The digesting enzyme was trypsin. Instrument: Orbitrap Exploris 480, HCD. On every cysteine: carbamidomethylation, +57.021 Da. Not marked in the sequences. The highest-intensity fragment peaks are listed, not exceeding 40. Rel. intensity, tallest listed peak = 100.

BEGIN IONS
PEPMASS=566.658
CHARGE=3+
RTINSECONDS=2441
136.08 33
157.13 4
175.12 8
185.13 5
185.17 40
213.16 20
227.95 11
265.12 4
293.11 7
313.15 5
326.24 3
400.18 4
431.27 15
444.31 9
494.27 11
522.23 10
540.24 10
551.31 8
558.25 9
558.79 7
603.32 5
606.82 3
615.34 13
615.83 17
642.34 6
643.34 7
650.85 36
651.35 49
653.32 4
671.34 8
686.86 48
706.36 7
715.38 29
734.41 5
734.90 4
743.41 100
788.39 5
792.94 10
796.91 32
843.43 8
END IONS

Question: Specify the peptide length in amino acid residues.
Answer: The peptide has 15 residues.

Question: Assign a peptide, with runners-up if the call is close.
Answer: LVLAAEQLTAEDRLR (confidence 0.99)

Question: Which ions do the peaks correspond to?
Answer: y1 at 175.12, a2 at 185.17, b2 at 213.16, b3 at 326.24, internal AAEQ at 400.18, y3 at 444.31, y9++ at 551.31, y10-H2O++ at 606.82, y10++ at 615.83, y11-H2O++ at 642.34, y11++ at 651.35, y12++ at 686.86, y13-H2O++ at 734.41, y13-NH3++ at 734.90, y13++ at 743.41, y14++ at 792.94, y7-NH3 at 843.43